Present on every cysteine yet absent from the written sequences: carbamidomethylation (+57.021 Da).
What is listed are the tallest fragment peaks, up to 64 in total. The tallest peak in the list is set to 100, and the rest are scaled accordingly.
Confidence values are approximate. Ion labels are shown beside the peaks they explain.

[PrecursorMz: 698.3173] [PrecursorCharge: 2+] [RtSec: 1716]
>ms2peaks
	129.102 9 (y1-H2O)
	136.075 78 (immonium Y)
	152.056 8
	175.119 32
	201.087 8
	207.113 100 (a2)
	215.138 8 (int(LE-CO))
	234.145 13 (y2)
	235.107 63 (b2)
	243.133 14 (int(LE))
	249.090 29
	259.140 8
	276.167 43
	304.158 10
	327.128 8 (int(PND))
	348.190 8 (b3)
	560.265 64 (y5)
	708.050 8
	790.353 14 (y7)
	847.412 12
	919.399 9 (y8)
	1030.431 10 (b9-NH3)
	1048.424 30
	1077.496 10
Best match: AYLEETEPNDSK
Certainty: 0.99
Chemical formula: C59H90N14O25
Calculated monoisotopic mass: 1394.6202 Da
Intensity explained: 67%
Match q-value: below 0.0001
Residues whose order the peaks leave open: A1-Y2, T6-E7, P8-D10, S11-K12

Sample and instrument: The sample under study is from Phaeocystis antarctica. Digested with trypsin. For these measurements the instrument was Q Exactive.